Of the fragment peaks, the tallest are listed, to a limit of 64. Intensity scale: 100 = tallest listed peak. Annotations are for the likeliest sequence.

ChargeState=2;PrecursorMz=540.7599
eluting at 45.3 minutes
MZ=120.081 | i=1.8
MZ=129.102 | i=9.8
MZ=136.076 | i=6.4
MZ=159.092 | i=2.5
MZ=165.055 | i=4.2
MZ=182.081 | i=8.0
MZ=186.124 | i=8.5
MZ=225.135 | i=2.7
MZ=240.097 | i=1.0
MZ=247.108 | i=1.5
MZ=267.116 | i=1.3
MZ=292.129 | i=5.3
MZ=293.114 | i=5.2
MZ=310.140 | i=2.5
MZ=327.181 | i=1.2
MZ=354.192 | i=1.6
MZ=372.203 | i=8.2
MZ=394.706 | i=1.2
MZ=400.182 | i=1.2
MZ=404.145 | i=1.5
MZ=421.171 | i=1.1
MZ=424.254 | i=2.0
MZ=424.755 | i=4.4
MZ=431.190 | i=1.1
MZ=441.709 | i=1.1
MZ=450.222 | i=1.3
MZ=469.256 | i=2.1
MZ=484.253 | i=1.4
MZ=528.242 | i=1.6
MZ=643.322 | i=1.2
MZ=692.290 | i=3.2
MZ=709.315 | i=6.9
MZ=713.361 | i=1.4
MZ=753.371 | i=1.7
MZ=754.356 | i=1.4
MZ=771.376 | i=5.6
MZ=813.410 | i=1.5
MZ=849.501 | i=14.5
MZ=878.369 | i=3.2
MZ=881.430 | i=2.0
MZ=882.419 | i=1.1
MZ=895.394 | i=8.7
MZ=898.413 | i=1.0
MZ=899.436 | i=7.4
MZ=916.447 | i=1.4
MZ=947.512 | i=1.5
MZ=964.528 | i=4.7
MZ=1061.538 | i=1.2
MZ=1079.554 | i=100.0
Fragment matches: 182.081 [y1] | 310.140 [y2] | 709.315 [y6] | 895.394 [y7] | 186.124 [b2] | 372.203 [b3] | 469.256 [b4] | 643.322 [b6] | 771.376 [b7] | 899.436 [b8] | 450.222 [b8^2] | 292.129 [y2-H2O] | 293.114 [y2-NH3] | 421.171 [y3-NH3] | 692.290 [y6-NH3] | 878.369 [y7-NH3] | 354.192 [b3-H2O] | 753.371 [b7-H2O] | 754.356 [b7-NH3] | 881.430 [b8-H2O] | 882.419 [b8-NH3] | 441.709 [b8-NH3^2] | 400.182 [internal-PSSQ] | 431.190 [internal-SSQQ] | 528.242 [internal-PSSQQ] | 136.076 [immonium Y] | 159.092 [immonium W]
Sequence: GKWPSSQQY [high]
PTMs: none | Chemical formula: C49H69N13O15 | Calculated mass: 1079.5036 Da | Error: +1.5 ppm | Intensity explained: 38% | Bonds covered: 6 of 8 | Source protein: Chromodomain-helicase-DNA-binding protein 6 (CHD6, Q8TD26) | Residues: 2111-2119 | Observed mass: 1079.505 Da | Residues the ladder does not order: G1-K2

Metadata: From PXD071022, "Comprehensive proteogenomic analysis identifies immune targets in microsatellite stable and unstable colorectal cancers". The sample comes from Homo sapiens. Sample details: material: primary tumor tissue (colon); clinical group: colorectal adenocarcinoma; extract: HLA class I peptides (W6/32 immunoprecipitation). There was no protease digestion in this experiment. For these measurements the instrument was Orbitrap Ascend.